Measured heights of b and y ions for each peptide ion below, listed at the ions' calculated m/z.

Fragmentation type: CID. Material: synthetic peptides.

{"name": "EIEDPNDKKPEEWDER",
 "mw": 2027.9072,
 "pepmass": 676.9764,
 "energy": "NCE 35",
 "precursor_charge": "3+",
 "mz_array": [243.134, 303.138, 304.162, 372.177, 419.188, 432.180, 471.214, 480.707, 487.203, 535.262, 544.754, 584.256, 605.268, 608.801, 648.309, 666.315, 698.299, 712.831, 723.336, 734.310, 771.863, 805.870, 813.326, 829.376, 863.353, 863.384, 893.898, 927.905, 941.421, 950.440, 960.406, 1069.516, 1088.501, 1166.569, 1216.596, 1295.611, 1331.623],
 "intensity_array": [1, 1, 75, 2, 1, 1, 1, 16, 4, 1, 7, 4, 6, 17, 3, 3, 2, 2, 3, 6, 66, 2, 5, 15, 100, 100, 26, 4, 1, 1, 16, 4, 1, 1, 1, 1, 1],
 "ion": ["b2+", "y4++", "y2+", "b3+", "y3+", "y6++", "b8++", "y7++", "b4+", "b9++", "y8++", "b5+", "y4+", "y9++", "b11++", "y10++", "b6+", "b12++", "y11++", "y5+", "y12++", "b13++", "b7+", "y13++", "y6+", "b14++", "y14++", "b15++", "b8+", "y15++", "y7+", "b9+", "y8+", "b10+", "y9+", "b11+", "y10+"]}

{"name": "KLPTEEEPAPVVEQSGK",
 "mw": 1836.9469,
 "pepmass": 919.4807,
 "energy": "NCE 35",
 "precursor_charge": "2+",
 "mz_array": [291.166, 339.239, 419.225, 422.232, 440.287, 498.256, 506.277, 546.782, 548.267, 569.329, 596.316, 635.320, 645.851, 647.336, 698.372, 710.372, 746.404, 750.365, 774.401, 798.891, 817.917, 827.415, 843.457, 846.428, 855.433, 924.467, 995.504, 1011.547, 1092.557, 1140.589, 1191.626, 1269.632, 1290.694, 1398.675, 1419.737, 1499.722, 1547.795, 1596.775, 1634.827, 1691.849, 1709.859],
 "intensity_array": [2, 1, 4, 1, 1, 1, 1, 1, 10, 3, 1, 1, 1, 11, 4, 1, 1, 1, 1, 86, 1, 17, 29, 3, 23, 1, 12, 100, 1, 18, 7, 15, 10, 7, 7, 3, 3, 12, 2, 1, 1],
 "ion": ["y3+", "b3+", "y4+", "y8++", "b4+", "b9++", "y10++", "b10++", "y5+", "b5+", "b11++", "y12++", "b12++", "y6+", "b6+", "b13++", "y7+", "y14++", "b14++", "y15++", "b15++", "b7+", "y8+", "b16++", "y16++", "b8+", "b9+", "y10+", "b10+", "y11+", "b11+", "y12+", "b12+", "y13+", "b13+", "y14+", "b14+", "y15+", "b15+", "b16+", "y16+"]}

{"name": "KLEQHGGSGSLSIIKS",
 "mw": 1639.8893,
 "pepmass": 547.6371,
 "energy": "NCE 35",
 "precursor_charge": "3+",
 "mz_array": [174.118, 186.118, 234.145, 242.186, 250.147, 274.176, 318.677, 330.718, 347.188, 347.229, 371.229, 374.234, 375.698, 419.214, 446.261, 447.725, 460.313, 491.241, 499.287, 503.282, 547.783, 571.812, 591.299, 636.346, 647.841, 660.429, 693.368, 700.362, 704.383, 747.461, 750.389, 756.904, 768.431, 804.483, 837.421, 891.515, 894.443, 948.536, 981.475, 1005.557, 1094.559, 1142.616, 1181.591, 1294.675, 1407.759],
 "intensity_array": [1, 1, 20, 14, 1, 1, 11, 1, 18, 18, 6, 1, 6, 11, 1, 5, 6, 20, 5, 4, 1, 6, 50, 19, 97, 8, 2, 20, 100, 14, 2, 76, 10, 9, 1, 5, 1, 8, 1, 11, 1, 1, 1, 2, 1],
 "ion": ["y3++", "b3++", "y2+", "b2+", "b4++", "y5++", "b5++", "y6++", "b6++", "y3+", "b3+", "y7++", "b7++", "b8++", "y9++", "b9++", "y4+", "b10++", "b4+", "y11++", "b11++", "y12++", "b12++", "b5+", "b13++", "y6+", "b6+", "y14++", "b14++", "y7+", "b7+", "y15++", "b15++", "y8+", "b8+", "y9+", "b9+", "y10+", "b10+", "y11+", "b11+", "y12+", "b12+", "b13+", "b14+"]}

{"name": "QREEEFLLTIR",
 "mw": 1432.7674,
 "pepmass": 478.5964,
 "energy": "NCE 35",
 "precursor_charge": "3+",
 "mz_array": [143.087, 144.605, 175.119, 195.129, 207.608, 251.671, 272.130, 285.167, 288.203, 308.213, 336.651, 381.747, 389.251, 410.185, 414.210, 446.269, 466.727, 502.335, 510.790, 523.269, 543.252, 573.793, 575.311, 615.419, 630.335, 653.362, 672.295, 762.487, 819.363, 891.530, 932.447, 1045.531, 1149.615],
 "intensity_array": [1, 1, 2, 1, 1, 7, 1, 1, 9, 9, 4, 8, 49, 24, 1, 1, 100, 73, 1, 33, 2, 14, 1, 15, 2, 1, 10, 2, 15, 1, 8, 1, 1],
 "ion": ["b2++", "y2++", "y1+", "y3++", "b3++", "y4++", "b4++", "b2+", "y2+", "y5++", "b5++", "y6++", "y3+", "b6++", "b3+", "y7++", "b7++", "y4+", "y8++", "b8++", "b4+", "b9++", "y9++", "y5+", "b10++", "y10++", "b5+", "y6+", "b6+", "y7+", "b7+", "b8+", "y9+"]}

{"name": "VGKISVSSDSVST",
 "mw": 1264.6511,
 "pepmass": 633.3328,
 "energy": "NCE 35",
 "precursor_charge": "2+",
 "mz_array": [207.098, 285.192, 306.166, 336.208, 393.198, 398.276, 437.237, 480.753, 485.308, 508.225, 530.288, 573.804, 583.799, 584.377, 595.257, 671.409, 682.289, 758.441, 781.357, 868.389, 873.468, 960.500, 981.474, 1059.568, 1109.568, 1146.600, 1166.590],
 "intensity_array": [15, 8, 1, 1, 3, 16, 1, 5, 21, 5, 10, 27, 4, 75, 8, 22, 41, 12, 14, 11, 22, 19, 8, 100, 2, 6, 2],
 "ion": ["y2+", "b3+", "y3+", "b7++", "y4+", "b4+", "b9++", "b10++", "b5+", "y5+", "b11++", "b12++", "y12++", "b6+", "y6+", "b7+", "y7+", "b8+", "y8+", "y9+", "b9+", "b10+", "y10+", "b11+", "y11+", "b12+", "y12+"]}

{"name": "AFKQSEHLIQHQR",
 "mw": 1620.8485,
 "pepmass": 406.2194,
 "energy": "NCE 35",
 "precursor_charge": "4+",
 "mz_array": [147.417, 152.092, 174.108, 175.119, 219.113, 238.137, 265.493, 281.653, 303.178, 314.500, 346.174, 352.194, 354.193, 383.204, 397.735, 414.704, 425.890, 440.236, 440.567, 471.246, 475.266, 483.253, 517.611, 527.788, 530.786, 562.298, 568.295, 574.302, 638.331, 660.346, 681.379, 691.341, 702.379, 724.376, 794.463, 828.400, 931.522, 941.484, 1054.568, 1060.565, 1147.597, 1182.627],
 "intensity_array": [1, 1, 1, 10, 20, 1, 1, 1, 48, 3, 6, 15, 5, 14, 98, 16, 18, 59, 59, 17, 7, 11, 100, 27, 6, 3, 36, 18, 41, 5, 19, 7, 2, 2, 4, 1, 1, 1, 1, 1, 1, 1],
 "ion": ["y3+++", "y2++", "b3++", "y1+", "b2+", "b4++", "y6+++", "b5++", "y2+", "b8+++", "b6++", "b9+++", "y8+++", "y9+++", "y6++", "b7++", "y10+++", "y3+", "b11+++", "b8++", "b4+", "b12+++", "y12+++", "b9++", "y8++", "b5+", "y4+", "y9++", "y10++", "b11++", "y5+", "b6+", "y11++", "b12++", "y6+", "b7+", "y7+", "b8+", "b9+", "y8+", "y9+", "b10+"]}

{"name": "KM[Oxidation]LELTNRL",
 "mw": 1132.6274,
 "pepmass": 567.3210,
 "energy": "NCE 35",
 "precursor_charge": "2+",
 "mz_array": [252.150, 276.138, 288.203, 316.178, 366.702, 373.214, 389.222, 402.246, 429.756, 501.774, 503.273, 503.294, 518.264, 616.378, 631.348, 732.396, 745.420, 846.439, 858.504, 1002.540, 1005.540],
 "intensity_array": [1, 10, 2, 1, 1, 1, 5, 14, 1, 31, 61, 61, 16, 54, 8, 3, 53, 2, 100, 1, 86],
 "ion": ["y4++", "b2+", "y2+", "b5++", "b6++", "y6++", "b3+", "y3+", "y7++", "b8++", "y8++", "y4+", "b4+", "y5+", "b5+", "b6+", "y6+", "b7+", "y7+", "b8+", "y8+"]}

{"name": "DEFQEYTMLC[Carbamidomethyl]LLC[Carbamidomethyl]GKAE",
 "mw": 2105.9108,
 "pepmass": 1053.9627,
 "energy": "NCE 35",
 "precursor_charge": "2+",
 "mz_array": [347.193, 392.145, 404.214, 475.725, 520.204, 532.267, 564.245, 648.311, 649.246, 677.329, 790.413, 794.364, 812.310, 858.394, 913.357, 931.928, 944.918, 950.443, 980.436, 996.449, 1063.527, 1157.482, 1194.568, 1295.616, 1317.513, 1430.597, 1458.679, 1543.681, 1587.722, 1703.711, 1715.780, 1760.733, 1862.849, 1888.828],
 "intensity_array": [4, 3, 16, 1, 6, 3, 46, 4, 15, 23, 16, 13, 25, 14, 16, 12, 11, 47, 100, 6, 16, 52, 18, 22, 20, 21, 15, 36, 11, 14, 2, 3, 1, 2],
 "ion": ["y3+", "b3+", "y4+", "y8++", "b4+", "y9++", "y5+", "y11++", "b5+", "y6+", "y7+", "y13++", "b6+", "y14++", "b7+", "y15++", "b15++", "y8+", "b16++", "y16++", "y9+", "b9+", "y10+", "y11+", "b10+", "b11+", "y12+", "b12+", "y13+", "b13+", "y14+", "b14+", "y15+", "b15+"]}

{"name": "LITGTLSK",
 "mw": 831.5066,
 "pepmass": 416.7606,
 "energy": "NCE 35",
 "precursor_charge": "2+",
 "mz_array": [147.113, 227.175, 234.145, 253.153, 303.676, 328.223, 347.229, 360.219, 385.245, 448.277, 486.292, 505.298, 599.376, 606.346, 686.408, 719.430],
 "intensity_array": [1, 28, 1, 1, 1, 3, 1, 1, 1, 1, 1, 5, 1, 100, 1, 1],
 "ion": ["y1+", "b2+", "y2+", "y5++", "y6++", "b3+", "y3+", "y7++", "b4+", "y4+", "b5+", "y5+", "b6+", "y6+", "b7+", "y7+"]}

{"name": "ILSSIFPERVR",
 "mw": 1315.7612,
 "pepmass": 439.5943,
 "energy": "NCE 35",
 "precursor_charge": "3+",
 "mz_array": [175.119, 227.175, 274.187, 280.169, 314.207, 328.696, 401.239, 402.230, 430.288, 458.772, 502.288, 514.324, 522.298, 545.804, 571.832, 602.346, 656.384, 661.392, 887.487, 916.536],
 "intensity_array": [1, 11, 1, 1, 1, 1, 1, 3, 1, 2, 4, 1, 1, 100, 1, 5, 1, 1, 1, 1],
 "ion": ["y1+", "b2+", "y2+", "y4++", "b3+", "y5++", "b4+", "y6++", "y3+", "y7++", "y8++", "b5+", "b9++", "y9++", "b10++", "y10++", "y5+", "b6+", "b8+", "y7+"]}

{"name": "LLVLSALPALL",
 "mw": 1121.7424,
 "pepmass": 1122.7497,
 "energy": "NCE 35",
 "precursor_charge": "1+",
 "mz_array": [326.244, 413.276, 439.328, 526.360, 597.397, 684.429, 710.481, 797.513, 807.534, 878.571, 896.582, 991.655, 1009.666],
 "intensity_array": [1, 8, 6, 11, 51, 4, 100, 4, 6, 45, 2, 92, 4],
 "ion": ["b3+", "y4+", "b4+", "y5+", "y6+", "y7+", "b7+", "y8+", "b8+", "b9+", "y9+", "b10+", "y10+"]}

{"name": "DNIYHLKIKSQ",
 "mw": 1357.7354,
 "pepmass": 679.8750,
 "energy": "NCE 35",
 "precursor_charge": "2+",
 "mz_array": [230.077, 234.108, 302.195, 322.145, 343.161, 358.737, 362.203, 427.266, 475.287, 499.277, 506.225, 508.798, 563.324, 565.340, 603.382, 606.840, 622.362, 643.283, 716.466, 756.367, 853.525, 884.462, 997.547, 1016.589, 1125.641, 1129.673, 1212.674],
 "intensity_array": [13, 16, 1, 1, 13, 1, 15, 9, 12, 6, 7, 21, 46, 26, 26, 85, 100, 19, 22, 25, 25, 17, 20, 23, 19, 1, 18],
 "ion": ["b2+", "y2+", "y5++", "b5++", "b3+", "y6++", "y3+", "y7++", "y4+", "b8++", "b4+", "y8++", "b9++", "y9++", "y5+", "b10++", "y10++", "b5+", "y6+", "b6+", "y7+", "b7+", "b8+", "y8+", "b9+", "y9+", "b10+"]}

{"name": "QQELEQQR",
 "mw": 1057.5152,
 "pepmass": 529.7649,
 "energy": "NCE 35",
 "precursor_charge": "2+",
 "mz_array": [175.119, 257.124, 303.178, 337.185, 386.167, 401.706, 431.236, 499.251, 560.279, 628.294, 673.363, 756.352, 802.405, 884.411, 930.464],
 "intensity_array": [53, 29, 3, 2, 6, 100, 33, 54, 7, 9, 8, 9, 59, 56, 28],
 "ion": ["y1+", "b2+", "y2+", "y5++", "b3+", "y6++", "y3+", "b4+", "y4+", "b5+", "y5+", "b6+", "y6+", "b7+", "y7+"]}

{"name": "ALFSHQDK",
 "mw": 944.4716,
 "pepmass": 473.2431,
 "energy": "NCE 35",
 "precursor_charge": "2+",
 "mz_array": [147.113, 185.128, 262.140, 264.132, 332.197, 342.677, 381.182, 390.198, 400.190, 419.229, 437.725, 527.257, 556.288, 614.289, 684.346, 761.358, 799.373, 874.442],
 "intensity_array": [6, 9, 7, 4, 2, 4, 100, 42, 4, 4, 28, 13, 29, 41, 33, 64, 15, 1],
 "ion": ["y1+", "b2+", "y2+", "y4++", "b3+", "b6++", "y6++", "y3+", "b7++", "b4+", "y7++", "y4+", "b5+", "y5+", "b6+", "y6+", "b7+", "y7+"]}